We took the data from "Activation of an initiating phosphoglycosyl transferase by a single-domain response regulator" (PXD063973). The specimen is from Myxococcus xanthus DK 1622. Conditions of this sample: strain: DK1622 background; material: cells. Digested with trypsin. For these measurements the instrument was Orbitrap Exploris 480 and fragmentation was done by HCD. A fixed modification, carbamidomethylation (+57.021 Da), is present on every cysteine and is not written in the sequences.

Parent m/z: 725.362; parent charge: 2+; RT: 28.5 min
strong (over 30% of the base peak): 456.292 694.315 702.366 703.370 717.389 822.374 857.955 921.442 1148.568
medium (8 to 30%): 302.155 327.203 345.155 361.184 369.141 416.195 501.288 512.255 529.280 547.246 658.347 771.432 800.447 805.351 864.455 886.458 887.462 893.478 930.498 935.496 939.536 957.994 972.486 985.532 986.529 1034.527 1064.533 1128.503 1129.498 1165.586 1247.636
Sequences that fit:
  AMVNLVQFGEGER | 99%
Chemical formula: C62H100N18O20S | Calculated mass: 1448.7082 Da | Bonds covered: 8 of 12 | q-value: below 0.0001 | Protein match: DNA gyrase subunit A (gyrA, Q1DE91) | Location: 649-661 | Precursor neutral mass: 1448.709 Da
Identified fragments: 361.184 [y3] | 547.246 [y5] | 694.315 [y6] | 822.374 [y7] | 921.442 [y8] | 1034.527 [y9] | 1148.568 [y10] | 1247.636 [y11] | 302.155 [b3] | 416.195 [b4] | 529.280 [b5] | 805.351 [y7-NH3] | 512.255 [b5-NH3] | 501.288 [a5] | 327.203 [internal VNL]
Probable co-eluting peptide: EQEANGLSDLKVDISDPALR, 3+, precursor 724.03. Ions: 456.292 [y4] | 658.347 [y6] | 771.432 [y7] | 886.458 [y8] | 985.532 [y9]